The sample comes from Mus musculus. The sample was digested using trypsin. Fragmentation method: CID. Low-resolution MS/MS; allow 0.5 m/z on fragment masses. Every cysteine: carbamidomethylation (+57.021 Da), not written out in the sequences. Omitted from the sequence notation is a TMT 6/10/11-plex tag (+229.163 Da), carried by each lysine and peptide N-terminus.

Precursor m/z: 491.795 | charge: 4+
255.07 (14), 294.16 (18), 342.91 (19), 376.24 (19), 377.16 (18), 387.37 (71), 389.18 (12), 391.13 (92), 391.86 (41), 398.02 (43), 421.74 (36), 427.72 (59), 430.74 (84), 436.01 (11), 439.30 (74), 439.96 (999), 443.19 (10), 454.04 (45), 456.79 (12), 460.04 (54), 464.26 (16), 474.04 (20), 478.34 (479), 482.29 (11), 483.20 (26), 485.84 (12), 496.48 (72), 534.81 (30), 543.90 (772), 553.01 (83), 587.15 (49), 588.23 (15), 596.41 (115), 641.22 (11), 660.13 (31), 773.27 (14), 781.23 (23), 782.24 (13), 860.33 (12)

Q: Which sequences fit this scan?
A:
* ASGTGGLSLLPPPPGGK, 0.99

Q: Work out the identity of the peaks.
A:
391.13 y6++
421.74 b8-H2O++
430.74 b8++
439.96 y7++
478.34 b9-H2O++
496.48 y8++
534.81 b10-H2O++
543.90 b10++
553.01 y9++
587.15 y4
588.23 y4 M+1
596.41 y10++
660.13 b6
781.23 y6
782.24 y6 M+1

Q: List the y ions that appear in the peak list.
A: y4, y6, y7, y8, y9 and y10.